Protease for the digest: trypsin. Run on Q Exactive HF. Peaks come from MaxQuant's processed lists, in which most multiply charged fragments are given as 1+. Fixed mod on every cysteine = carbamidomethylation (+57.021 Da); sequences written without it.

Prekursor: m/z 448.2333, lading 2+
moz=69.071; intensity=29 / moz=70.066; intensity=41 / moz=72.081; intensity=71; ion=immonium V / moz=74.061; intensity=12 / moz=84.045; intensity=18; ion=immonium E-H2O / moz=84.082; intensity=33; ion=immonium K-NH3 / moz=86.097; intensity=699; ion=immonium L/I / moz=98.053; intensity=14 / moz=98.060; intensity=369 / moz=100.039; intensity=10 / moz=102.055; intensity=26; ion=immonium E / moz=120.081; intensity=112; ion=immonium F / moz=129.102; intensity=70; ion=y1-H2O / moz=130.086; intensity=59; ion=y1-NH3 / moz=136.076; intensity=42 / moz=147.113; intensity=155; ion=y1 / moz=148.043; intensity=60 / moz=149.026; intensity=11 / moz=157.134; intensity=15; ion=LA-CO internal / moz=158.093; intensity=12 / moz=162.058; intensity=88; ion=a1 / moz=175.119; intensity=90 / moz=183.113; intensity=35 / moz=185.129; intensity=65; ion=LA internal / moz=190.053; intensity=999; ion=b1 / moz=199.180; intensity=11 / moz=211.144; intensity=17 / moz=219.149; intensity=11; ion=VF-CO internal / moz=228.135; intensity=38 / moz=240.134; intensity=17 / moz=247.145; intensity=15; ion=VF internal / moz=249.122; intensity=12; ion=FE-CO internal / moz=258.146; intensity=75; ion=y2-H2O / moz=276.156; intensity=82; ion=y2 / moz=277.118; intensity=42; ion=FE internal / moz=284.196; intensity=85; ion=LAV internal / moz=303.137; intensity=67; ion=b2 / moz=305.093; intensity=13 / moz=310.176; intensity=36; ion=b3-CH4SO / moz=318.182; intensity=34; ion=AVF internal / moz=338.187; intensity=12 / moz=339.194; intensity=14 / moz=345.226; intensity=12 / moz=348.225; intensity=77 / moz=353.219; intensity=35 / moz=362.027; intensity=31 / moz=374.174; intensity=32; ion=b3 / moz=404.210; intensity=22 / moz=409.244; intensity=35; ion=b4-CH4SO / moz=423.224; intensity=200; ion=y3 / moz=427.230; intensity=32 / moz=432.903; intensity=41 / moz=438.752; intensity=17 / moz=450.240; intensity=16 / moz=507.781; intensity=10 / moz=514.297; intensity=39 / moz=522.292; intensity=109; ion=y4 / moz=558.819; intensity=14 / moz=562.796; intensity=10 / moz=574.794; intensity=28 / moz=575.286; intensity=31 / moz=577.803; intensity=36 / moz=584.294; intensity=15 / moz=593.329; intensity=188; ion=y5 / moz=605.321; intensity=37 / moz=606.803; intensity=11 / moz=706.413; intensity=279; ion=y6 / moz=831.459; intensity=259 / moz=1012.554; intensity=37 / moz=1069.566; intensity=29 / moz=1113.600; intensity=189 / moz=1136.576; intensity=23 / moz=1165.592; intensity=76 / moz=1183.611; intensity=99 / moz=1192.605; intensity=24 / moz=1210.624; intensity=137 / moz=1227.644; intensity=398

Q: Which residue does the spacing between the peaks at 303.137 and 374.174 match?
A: Gap 71.037: alanine (A), residue mass 71.037.

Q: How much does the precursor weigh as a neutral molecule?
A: 894.452 Da. Working: subtract the proton mass 1.00728 from the m/z, then multiply by 2.

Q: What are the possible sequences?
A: [Acetyl]-M[Oxidation]LAVFEK
Conf.: almost certain, 99%

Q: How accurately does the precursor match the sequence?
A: Taking 448.2333 as the calculated m/z, the error equals 0.0 ppm.

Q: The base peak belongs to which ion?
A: At m/z 190.053 the ion is b1, which denotes the first residue (M), charge 1+.